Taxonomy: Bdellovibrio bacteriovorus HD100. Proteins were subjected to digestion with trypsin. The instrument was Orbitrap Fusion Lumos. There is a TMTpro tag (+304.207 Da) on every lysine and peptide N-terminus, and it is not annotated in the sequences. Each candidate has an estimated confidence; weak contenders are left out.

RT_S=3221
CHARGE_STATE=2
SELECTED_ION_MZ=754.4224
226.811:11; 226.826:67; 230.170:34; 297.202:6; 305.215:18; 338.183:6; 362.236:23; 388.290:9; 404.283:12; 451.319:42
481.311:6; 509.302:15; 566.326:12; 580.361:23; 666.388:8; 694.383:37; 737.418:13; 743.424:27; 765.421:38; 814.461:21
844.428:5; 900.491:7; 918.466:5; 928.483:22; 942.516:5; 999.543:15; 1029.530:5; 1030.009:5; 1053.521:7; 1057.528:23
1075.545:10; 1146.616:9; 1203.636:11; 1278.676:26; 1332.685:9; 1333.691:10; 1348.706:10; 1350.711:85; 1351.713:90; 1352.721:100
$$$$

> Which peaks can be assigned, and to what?
mz,ion
451.319,y1 +K
580.361,y2 +E
743.424,y3 +Y
814.461,y4 +A
942.516,y5 +Q
999.543,y6 +G
1146.616,y7 +F
362.236,b1 +G
509.302,b2 +F
566.326,b3 +G
694.383,b4 +Q
765.421,b5 +A
928.483,b6 +Y
1057.528,b7 +E
481.311,a2
666.388,a4
900.491,a6
1029.530,a7
305.215,whole tag

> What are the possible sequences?
GFGQAYEK
How sure: confident

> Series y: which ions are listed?
y1, y2, y3, y4, y5, y6 and y7.

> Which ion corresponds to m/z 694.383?
The peak at m/z 694.383 is assigned to b4, which represents the first 4 residues (GFGQ), charge 1+.